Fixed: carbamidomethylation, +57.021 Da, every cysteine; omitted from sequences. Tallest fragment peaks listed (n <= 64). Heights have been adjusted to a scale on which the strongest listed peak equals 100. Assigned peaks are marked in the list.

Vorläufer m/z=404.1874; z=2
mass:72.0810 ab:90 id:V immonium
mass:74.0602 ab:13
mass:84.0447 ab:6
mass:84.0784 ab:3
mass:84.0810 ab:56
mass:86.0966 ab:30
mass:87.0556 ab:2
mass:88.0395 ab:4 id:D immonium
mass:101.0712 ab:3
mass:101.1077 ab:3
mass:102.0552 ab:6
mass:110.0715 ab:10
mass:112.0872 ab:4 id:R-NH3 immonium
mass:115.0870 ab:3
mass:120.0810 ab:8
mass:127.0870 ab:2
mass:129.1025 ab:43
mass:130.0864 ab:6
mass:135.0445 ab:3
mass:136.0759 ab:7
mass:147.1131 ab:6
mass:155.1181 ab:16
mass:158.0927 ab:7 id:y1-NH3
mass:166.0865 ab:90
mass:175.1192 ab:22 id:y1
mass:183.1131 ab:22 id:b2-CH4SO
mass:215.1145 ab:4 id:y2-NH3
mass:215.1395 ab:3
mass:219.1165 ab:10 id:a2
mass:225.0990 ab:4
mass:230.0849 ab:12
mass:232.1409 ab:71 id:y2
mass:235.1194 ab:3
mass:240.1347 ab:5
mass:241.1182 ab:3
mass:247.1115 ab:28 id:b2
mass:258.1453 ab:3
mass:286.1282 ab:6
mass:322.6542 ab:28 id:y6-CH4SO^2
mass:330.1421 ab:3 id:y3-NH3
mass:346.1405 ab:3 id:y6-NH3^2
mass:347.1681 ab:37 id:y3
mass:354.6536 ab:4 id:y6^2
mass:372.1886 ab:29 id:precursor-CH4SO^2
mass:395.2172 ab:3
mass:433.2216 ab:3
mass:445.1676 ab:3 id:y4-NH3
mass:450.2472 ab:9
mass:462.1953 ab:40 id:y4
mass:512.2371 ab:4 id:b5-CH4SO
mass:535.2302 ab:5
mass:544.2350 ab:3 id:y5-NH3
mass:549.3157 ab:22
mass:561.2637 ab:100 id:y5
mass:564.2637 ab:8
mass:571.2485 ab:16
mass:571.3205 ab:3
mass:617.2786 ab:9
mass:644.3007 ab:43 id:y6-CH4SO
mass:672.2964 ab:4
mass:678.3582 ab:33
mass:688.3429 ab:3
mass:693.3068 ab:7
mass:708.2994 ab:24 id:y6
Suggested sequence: VM[Oxidation]VDDGR
Confidence in the match: confident
Modifications: oxidation on M2
Chemical formula: C31H54N10O13S
Monoisotopic mass: 806.3593 Da
Error: +1.2 ppm
Bonds covered: 6 of 6
Observed mass: 806.360 Da

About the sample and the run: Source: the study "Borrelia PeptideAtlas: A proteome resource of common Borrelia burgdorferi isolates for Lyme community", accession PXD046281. Sample: Borreliella burgdorferi.